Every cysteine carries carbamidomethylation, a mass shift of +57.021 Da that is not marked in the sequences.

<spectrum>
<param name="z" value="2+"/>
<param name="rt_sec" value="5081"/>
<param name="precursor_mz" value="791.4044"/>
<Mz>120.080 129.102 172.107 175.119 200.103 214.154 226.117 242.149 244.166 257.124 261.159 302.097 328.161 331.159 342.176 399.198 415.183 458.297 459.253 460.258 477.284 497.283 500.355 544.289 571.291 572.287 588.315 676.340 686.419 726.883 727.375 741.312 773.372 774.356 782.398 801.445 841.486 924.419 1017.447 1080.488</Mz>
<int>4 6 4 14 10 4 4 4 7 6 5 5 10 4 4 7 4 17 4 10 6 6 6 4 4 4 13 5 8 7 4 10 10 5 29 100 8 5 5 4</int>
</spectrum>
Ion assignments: y1 +R = 175.119; y5 = 544.289; y8 +LLA = 841.486; y13^2+ = 726.883; b6 = 741.312; y3-NH3 = 342.176; precursor-H2O^2+ = 782.398; internal LAG = 242.149; internal AGQ = 257.124
Peptide matches: {"ERENPDLLAGQPSR": "probable, 90%"}
Formula: C65H108N22O24; Precursor mass error: +2.3 ppm; Explained intensity: 23%; Bonds covered: 4 of 13; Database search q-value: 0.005

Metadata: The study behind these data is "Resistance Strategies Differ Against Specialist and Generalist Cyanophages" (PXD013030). The sample: organism: Synechococcus; treatment: cyanophage infection. The peptides come from proteins digested with trypsin. Instrument used: Q Exactive. Fragmentation used: HCD.